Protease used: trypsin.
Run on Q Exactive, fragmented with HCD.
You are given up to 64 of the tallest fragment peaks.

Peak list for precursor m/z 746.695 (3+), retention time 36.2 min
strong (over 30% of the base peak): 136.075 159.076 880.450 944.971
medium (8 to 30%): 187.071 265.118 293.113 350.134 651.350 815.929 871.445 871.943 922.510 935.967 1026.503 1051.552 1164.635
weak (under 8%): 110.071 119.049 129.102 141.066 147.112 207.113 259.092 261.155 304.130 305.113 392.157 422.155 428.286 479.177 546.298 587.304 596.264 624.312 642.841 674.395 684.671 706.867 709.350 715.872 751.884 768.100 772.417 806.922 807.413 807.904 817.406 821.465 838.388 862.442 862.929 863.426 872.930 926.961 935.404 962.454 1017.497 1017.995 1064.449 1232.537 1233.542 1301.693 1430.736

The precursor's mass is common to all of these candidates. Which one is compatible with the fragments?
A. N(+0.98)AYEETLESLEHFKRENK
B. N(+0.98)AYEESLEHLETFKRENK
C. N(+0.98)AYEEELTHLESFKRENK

Choice B, N(+0.98)AYEESLEHLETFKRENK. Match counts for b and y ions: 12 for A, 20 for B and 12 for C.

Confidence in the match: very high, 98%
Assignments:
ion	m/z
imm(H)	110.071
y1-H2O	129.102
imm(Y)	136.075
y1	147.112
a2	159.076
b2	187.071
int(EE)	259.092
y2	261.155
int(YE-CO)	265.118
int(YE)	293.113
b3	350.134
int(YEE)	422.155
b4	479.177
y4	546.298
y10-NH3++	642.841
y10++	651.350
y5	674.395
y16+++	684.671
y11-H2O++	706.867
y11++	715.872
y12++	772.417
y13-H2O++	806.922
y13-NH3++	807.413
y13++	815.929
y6	821.465
y14-H2O++	871.445
y14-NH3++	871.943
y14++	880.450
y7	922.510
y15-H2O++	935.967
y15++	944.971
y16-H2O++	1017.497
y16-NH3++	1017.995
y16++	1026.503
y8	1051.552
y9	1164.635
y10	1301.693
y11	1430.736